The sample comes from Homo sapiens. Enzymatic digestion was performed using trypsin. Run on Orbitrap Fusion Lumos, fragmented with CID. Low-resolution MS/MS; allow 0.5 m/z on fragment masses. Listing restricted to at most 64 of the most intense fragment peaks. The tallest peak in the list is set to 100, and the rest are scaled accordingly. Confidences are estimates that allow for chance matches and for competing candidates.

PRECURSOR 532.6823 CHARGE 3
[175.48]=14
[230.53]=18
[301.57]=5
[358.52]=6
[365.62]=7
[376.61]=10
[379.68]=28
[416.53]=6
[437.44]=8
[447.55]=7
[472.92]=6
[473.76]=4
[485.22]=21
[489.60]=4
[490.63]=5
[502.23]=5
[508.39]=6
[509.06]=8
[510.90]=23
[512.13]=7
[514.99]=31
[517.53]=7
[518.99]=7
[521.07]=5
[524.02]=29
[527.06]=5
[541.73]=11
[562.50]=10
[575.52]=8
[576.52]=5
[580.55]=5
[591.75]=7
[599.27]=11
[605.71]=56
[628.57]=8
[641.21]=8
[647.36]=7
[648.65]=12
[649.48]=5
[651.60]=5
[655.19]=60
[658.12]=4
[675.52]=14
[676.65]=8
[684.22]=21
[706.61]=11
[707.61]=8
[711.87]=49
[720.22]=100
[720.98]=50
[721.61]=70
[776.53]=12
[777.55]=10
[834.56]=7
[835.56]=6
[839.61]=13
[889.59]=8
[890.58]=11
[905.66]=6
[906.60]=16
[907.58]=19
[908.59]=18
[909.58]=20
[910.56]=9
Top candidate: [TMT6plex]-AVK[TMT6plex]PNLQVLR [0.98]
Modifications: a TMT 6/10/11-plex tag on the N-terminus and a TMT 6/10/11-plex tag on K3
Calculated mass: 1595.0288 Da
Share of listed intensity explained: 27%
Bond coverage: 8 of 9
Source protein: DNA topoisomerase 3-alpha (TOP3A, Q13472)
Taxon: Homo sapiens
Neutral mass: 1595.025 Da
Ions assigned: 628.57 y5; 839.61 y7 +PN; 599.27 y8²⁺ +K[TMT6plex]; 648.65 y9²⁺ +V; 379.68 b3²⁺ +[TMT6plex]-AVK[TMT6plex]; 485.22 b5²⁺ +PN; 541.73 b6²⁺ +L; 605.71 b7²⁺ +Q; 655.19 b8²⁺ +V; 711.87 b9²⁺ +L